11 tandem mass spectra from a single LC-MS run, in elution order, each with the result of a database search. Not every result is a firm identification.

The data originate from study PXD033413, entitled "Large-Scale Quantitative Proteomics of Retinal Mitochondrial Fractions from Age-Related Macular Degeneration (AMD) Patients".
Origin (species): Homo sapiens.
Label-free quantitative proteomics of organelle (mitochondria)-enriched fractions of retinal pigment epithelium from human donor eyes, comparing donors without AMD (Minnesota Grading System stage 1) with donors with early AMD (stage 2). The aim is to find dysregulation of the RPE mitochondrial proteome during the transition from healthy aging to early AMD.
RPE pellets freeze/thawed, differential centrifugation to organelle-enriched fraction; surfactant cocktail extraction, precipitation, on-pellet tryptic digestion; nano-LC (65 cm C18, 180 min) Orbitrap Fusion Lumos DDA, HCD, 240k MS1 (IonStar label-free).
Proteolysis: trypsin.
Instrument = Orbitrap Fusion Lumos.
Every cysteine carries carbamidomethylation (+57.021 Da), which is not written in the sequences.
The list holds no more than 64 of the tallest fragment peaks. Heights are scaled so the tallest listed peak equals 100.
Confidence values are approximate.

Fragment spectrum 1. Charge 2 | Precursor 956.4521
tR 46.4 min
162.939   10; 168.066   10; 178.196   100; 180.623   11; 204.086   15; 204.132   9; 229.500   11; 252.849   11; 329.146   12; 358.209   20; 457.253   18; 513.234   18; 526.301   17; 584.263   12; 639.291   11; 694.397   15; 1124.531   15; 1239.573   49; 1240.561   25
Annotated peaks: no assignments
Rank 1: unassigned

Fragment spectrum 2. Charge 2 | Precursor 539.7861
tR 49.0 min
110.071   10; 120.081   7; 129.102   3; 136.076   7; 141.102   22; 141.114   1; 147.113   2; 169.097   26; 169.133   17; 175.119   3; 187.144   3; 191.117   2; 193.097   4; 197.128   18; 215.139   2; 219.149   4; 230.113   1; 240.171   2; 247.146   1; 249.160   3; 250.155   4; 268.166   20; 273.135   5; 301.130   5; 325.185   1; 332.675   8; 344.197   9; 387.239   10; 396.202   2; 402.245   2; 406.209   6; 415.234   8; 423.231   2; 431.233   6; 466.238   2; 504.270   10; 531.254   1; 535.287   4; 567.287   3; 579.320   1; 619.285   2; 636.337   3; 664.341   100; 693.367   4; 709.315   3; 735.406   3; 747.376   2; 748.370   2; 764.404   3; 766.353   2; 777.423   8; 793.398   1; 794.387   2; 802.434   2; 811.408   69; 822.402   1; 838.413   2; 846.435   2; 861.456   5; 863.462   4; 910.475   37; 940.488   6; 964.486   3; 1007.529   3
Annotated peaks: no assignments
Rank 1: unassigned

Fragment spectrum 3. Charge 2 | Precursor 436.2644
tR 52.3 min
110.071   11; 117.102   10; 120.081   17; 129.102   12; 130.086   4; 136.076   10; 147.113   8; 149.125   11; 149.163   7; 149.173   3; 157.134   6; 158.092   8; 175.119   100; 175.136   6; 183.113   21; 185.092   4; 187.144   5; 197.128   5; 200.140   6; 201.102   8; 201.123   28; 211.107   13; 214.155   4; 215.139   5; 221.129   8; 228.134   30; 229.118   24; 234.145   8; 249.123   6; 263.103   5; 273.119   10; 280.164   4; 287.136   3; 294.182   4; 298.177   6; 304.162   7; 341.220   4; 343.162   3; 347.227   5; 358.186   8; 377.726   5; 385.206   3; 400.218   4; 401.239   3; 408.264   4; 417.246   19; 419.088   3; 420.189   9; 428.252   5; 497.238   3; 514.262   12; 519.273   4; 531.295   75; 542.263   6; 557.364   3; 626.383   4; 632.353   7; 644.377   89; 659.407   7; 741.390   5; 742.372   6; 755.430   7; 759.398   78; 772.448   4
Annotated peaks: 147.113 (y1), 234.145 (y2), 347.227 (y3), 772.448 (y7), 228.134 (b2), 341.220 (b3), 129.102 (y1-H2O), 130.086 (y1-NH3), 626.383 (y6-H2O), 755.430 (y7-NH3), 377.726 (y7-H2O(2+)), 211.107 (b2-NH3), 200.140 (a2)
Rank 1: VQLPSLSK - 85% / something unlisted - 15%
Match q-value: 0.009; Taxon: Homo sapiens; Order not fixed by the main ion series: P4-S5

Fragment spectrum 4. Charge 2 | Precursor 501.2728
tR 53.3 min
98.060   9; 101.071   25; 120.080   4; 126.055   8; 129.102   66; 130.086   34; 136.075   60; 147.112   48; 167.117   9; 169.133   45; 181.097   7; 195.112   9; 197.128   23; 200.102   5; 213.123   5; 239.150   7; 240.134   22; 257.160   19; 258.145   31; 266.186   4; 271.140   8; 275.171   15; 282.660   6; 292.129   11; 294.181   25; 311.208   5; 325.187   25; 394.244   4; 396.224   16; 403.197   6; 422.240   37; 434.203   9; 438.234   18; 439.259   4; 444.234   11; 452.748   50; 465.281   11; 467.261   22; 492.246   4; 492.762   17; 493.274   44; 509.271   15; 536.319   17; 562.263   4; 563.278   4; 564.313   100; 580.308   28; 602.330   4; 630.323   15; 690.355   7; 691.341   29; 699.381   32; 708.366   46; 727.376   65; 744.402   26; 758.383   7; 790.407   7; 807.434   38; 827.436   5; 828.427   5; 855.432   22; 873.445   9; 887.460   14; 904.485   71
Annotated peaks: no assignments
Rank 1: unknown

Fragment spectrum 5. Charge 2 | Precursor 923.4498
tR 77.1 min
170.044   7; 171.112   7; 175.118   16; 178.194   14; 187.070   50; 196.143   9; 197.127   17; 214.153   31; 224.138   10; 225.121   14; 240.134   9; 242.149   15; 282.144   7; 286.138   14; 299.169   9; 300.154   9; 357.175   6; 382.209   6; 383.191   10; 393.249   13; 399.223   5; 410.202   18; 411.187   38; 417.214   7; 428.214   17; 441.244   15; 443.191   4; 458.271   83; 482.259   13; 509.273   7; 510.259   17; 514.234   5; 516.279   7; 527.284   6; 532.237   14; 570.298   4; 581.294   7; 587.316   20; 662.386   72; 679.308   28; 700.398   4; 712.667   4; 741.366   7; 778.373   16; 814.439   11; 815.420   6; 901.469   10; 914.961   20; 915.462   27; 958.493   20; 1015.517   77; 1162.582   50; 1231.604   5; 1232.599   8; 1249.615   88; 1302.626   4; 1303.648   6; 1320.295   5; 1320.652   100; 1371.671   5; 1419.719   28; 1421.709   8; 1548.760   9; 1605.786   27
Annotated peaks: no assignments
Rank 1: unknown
Some peaks fit a peptide that may have been co-isolated: QLGEVASFGGSNIEPSVR, charge 2, m/z 923.97; its peaks: 175.118 (y1), 242.149 (b2), 299.169 (b3), 428.214 (b4), 458.271 (y4), 527.284 (b5), 587.316 (y5), 700.398 (y6), 814.439 (y7), 901.469 (y8), 958.493 (y9), 1015.517 (y10), 1162.582 (y11), 1249.615 (y12), 1320.652 (y13), 1419.719 (y14), 1548.760 (y15), 1605.786 (y16)

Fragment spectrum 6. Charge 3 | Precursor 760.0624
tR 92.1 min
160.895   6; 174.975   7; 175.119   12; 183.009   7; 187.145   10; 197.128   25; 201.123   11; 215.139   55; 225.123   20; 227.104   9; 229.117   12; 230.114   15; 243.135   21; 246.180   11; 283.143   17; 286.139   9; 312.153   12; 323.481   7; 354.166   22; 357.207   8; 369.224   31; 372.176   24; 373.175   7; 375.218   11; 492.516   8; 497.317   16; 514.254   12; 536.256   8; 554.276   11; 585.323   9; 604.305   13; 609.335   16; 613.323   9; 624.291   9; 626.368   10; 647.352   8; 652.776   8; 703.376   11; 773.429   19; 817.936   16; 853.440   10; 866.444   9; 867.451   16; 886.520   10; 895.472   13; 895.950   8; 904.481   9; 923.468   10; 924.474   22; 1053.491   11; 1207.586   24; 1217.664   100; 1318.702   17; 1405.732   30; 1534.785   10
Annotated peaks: 175.119 (y1), 369.224 (y3), 497.317 (y4), 626.368 (y5), 773.429 (y6), 886.520 (y7), 1217.664 (y10), 609.335 (y10(2+)), 1318.702 (y11), 1405.732 (y12), 703.376 (y12(2+)), 817.936 (y14(2+)), 853.440 (y15(2+)), 243.135 (b2), 372.176 (b3), 895.472 (y16-NH3(2+)), 225.123 (b2-H2O), 354.166 (b3-H2O), 554.276 (b5-H2O), 215.139 (a2), 201.123 (int(VT)), 229.117 (int(EV)), 230.114 (int(TQ)), 286.139 (int(STP))
Rank 1: EIEVTATQSTPSFLFEKPPR as its M+1 isotope - 90%
Order not fixed by the main ion series: E1-I2, V4-T5, T7-Q8, P11-F13

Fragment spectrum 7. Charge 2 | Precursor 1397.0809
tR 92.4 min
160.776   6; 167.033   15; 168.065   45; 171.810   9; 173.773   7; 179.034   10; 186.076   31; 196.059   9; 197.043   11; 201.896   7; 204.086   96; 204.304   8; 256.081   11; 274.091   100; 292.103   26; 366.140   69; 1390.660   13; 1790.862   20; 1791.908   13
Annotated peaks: no assignments
Rank 1: no peptide assigned

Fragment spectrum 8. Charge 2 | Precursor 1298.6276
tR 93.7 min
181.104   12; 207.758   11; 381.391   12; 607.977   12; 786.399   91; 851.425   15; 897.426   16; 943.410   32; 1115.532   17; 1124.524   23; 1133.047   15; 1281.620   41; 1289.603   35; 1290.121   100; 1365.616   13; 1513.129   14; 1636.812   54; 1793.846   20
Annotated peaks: no assignments
Rank 1: unidentified

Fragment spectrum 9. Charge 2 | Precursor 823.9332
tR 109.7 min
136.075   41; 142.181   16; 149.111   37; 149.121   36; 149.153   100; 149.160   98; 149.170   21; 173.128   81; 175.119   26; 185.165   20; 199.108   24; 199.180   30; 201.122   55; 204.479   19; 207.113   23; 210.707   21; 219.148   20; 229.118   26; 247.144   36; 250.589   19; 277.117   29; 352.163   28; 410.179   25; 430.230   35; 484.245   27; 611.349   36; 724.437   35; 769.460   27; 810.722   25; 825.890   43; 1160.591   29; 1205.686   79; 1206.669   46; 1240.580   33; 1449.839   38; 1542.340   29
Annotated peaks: no assignments
Rank 1: unassigned

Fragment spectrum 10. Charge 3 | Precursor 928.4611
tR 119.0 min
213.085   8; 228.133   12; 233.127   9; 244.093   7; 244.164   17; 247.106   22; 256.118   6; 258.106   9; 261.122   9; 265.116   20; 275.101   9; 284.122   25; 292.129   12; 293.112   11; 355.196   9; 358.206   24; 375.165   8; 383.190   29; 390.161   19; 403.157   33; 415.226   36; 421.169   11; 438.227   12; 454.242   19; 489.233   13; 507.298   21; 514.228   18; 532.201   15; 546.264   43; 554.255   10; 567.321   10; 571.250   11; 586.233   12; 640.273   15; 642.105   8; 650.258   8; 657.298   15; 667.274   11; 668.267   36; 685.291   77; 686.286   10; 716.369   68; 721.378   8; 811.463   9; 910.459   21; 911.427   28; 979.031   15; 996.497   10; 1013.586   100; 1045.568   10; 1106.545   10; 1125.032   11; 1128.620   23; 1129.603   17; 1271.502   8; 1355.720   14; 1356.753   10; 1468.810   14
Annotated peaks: 1013.586 (y10), 507.298 (y10(2+)), 1128.620 (y11), 1355.720 (y13), 1468.810 (y14), 979.031 (y18(2+)), 293.112 (b2), 421.169 (b3), 275.101 (b2-H2O), 403.157 (b3-H2O), 532.201 (b4-H2O), 265.116 (a2), 375.165 (int(YNP)), 383.190 (int(LDPG)), 390.161 (int(PYE)), 489.233 (int(PYEV))
Rank 1: EYQEYNPYEVLNLDPGATVAEIKK - 90%
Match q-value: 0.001; Taxon: Homo sapiens; Order not fixed by the main ion series: E1-Y2, E4-N6, P7-V10, N12-L13, P15-K24

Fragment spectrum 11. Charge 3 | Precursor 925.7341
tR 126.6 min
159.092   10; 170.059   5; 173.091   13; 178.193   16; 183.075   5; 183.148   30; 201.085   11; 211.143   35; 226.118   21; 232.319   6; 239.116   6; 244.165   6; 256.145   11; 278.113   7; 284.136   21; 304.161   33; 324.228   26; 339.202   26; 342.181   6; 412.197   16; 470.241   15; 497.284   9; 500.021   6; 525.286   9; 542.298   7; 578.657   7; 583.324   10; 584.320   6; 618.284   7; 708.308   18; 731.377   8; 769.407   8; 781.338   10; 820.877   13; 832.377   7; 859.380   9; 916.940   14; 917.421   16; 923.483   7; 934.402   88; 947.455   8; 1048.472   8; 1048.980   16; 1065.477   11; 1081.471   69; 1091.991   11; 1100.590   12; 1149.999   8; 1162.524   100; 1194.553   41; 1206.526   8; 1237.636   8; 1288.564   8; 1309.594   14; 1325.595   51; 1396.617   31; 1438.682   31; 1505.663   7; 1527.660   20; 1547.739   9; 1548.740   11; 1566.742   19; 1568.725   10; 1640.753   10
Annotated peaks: 244.165 (y2), 1162.524 (y10), 1309.594 (y11)
Rank 1: EEEEEKPHMPTEFDFDDEPVTPK - 60% / something unlisted - 40%
Apparently also in the isolation window: WPQIMIFPEGTCTNR, charge 2, m/z 925.44; its peaks: 284.136 (b2), 412.197 (b3), 708.308 (y6), 769.407 (b6), 934.402 (y8), 1081.471 (y9), 1194.553 (y10), 1325.595 (y11), 1438.682 (y12), 1566.742 (y13)